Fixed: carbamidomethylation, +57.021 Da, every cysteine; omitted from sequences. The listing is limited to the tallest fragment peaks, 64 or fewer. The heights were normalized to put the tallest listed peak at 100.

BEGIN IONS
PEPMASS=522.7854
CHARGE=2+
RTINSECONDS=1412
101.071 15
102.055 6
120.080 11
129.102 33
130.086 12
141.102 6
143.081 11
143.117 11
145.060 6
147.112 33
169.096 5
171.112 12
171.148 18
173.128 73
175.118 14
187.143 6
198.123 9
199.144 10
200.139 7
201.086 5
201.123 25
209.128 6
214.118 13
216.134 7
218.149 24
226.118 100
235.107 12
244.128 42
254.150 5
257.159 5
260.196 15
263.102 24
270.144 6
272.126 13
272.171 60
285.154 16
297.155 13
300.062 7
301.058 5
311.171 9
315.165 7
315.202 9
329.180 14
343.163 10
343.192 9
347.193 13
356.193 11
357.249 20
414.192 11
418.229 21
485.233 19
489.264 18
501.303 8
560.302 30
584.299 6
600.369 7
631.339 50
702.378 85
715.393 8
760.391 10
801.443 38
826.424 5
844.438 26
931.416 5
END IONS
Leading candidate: GSVVAAAAAEAK
Conf.: near certain
Molecular formula: C44H77N13O16
Share of listed intensity explained: 58%
Backbone bonds with an ion: 10 of 11
Protein match: Methyl-CpG-binding protein 2 (MECP2, P51608)
Precursor neutral mass: 1043.556 Da
Stretches of unproven order: G1-S2
Explained peaks:
* 102.055 = imm. E
* 129.102 = y1-H2O
* 130.086 = y1-NH3
* 143.081 = AA internal
* 143.117 = VA-CO internal
* 145.060 = b2
* 147.112 = y1
* 171.112 = VA internal
* 171.148 = VV-CO internal
* 199.144 = VV internal
* 200.139 = y2-H2O
* 201.086 = AE internal
* 201.123 = y2-NH3
* 214.118 = AAA internal
* 216.134 = a3
* 218.149 = y2
* 226.118 = b3-H2O
* 244.128 = b3
* 285.154 = AAAA internal
* 329.180 = y3-H2O
* 343.163 = AAAE internal
* 347.193 = y3
* 418.229 = y4
* 489.264 = y5
* 560.302 = y6
* 631.339 = y7
* 702.378 = y8
* 801.443 = y9

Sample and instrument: The sample was taken from Homo sapiens. Recorded for this sample: run type: fraction series; strain: MHCC97H; material: cells; health: hepatocellular carcinoma; method: Q Exactive, data-dependent LC-MS/MS. Peptides were fragmented with HCD.